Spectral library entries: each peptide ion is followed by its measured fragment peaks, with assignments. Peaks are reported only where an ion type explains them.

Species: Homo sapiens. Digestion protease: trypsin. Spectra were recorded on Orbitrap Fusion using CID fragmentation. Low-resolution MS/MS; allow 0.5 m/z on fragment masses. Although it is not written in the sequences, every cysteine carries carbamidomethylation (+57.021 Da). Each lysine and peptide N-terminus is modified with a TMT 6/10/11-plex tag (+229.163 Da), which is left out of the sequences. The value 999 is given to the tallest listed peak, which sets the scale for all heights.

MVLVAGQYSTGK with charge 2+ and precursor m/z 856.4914
361.13; 381 (b1) | 460.13; 387 (b2) | 573.43; 999 (b3) | 621.45; 291 (y4) |
654.47; 550 (b4-H2O) | 672.38; 652 (b4) | 743.52; 539 (b5) | 784.35; 351 (y5) |
800.49; 302 (b6) | 847.22; 356 (prec-H2O^2) | 894.38; 285 (y6-H2O) | 912.38; 396 (y6) |
928.50; 704 (b7) | 969.52; 724 (y7) | 1040.61; 968 (y8) | 1091.72; 373 (b8) |
1139.69; 651 (y9) | 1252.85; 427 (y10) | 1352.05; 431 (y11)
P(correct): 0.99